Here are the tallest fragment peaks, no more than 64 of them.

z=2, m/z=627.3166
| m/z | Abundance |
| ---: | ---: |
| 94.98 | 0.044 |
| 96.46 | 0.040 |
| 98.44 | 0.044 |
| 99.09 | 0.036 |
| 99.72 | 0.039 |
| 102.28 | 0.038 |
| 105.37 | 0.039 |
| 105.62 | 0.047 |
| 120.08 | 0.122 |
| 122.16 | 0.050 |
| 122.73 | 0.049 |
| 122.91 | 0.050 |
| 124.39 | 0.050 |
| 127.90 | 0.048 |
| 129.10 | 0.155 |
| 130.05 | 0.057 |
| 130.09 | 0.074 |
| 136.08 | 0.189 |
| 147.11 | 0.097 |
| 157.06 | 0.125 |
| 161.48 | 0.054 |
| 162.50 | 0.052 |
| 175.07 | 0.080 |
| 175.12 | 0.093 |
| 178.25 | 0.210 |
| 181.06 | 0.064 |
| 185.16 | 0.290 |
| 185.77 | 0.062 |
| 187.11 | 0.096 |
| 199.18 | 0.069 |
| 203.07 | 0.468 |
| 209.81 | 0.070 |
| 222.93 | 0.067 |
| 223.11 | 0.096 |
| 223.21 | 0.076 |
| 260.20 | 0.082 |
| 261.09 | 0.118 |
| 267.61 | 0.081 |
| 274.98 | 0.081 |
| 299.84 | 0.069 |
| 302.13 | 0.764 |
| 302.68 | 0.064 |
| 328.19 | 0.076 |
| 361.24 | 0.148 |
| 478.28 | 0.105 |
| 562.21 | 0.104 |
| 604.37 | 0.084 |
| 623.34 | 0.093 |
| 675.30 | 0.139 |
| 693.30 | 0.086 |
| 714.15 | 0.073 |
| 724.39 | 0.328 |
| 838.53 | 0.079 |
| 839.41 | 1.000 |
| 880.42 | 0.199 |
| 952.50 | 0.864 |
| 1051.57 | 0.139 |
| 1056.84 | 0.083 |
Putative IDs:
1. SDVLDTFDTIK, 0.99
Elemental formula: C55H88N12O21 | Theoretical neutral mass: 1252.6187 Da | Intensity explained: 55% | Taxon: Prevotella intermedia | Measured neutral mass: 1252.619 Da
Ions assigned:
- y1, 147.11
- y2, 260.20
- y3, 361.24
- y5, 623.34
- y6, 724.39
- y7, 839.41
- y8, 952.50
- y9, 1051.57
- b2, 203.07
- b3, 302.13
- y1-H2O, 129.10
- y1-NH3, 130.09
- a2, 175.07
- int(DVL), 328.19
- F immonium, 120.08

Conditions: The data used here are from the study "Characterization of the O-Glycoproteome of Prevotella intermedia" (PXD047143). Taxonomy: Prevotella intermedia ATCC 25611 = DSM 20706. Sample details: strain: ATCC 25611. Peptides were produced with trypsin as the protease. Instrument = Orbitrap Fusion Lumos.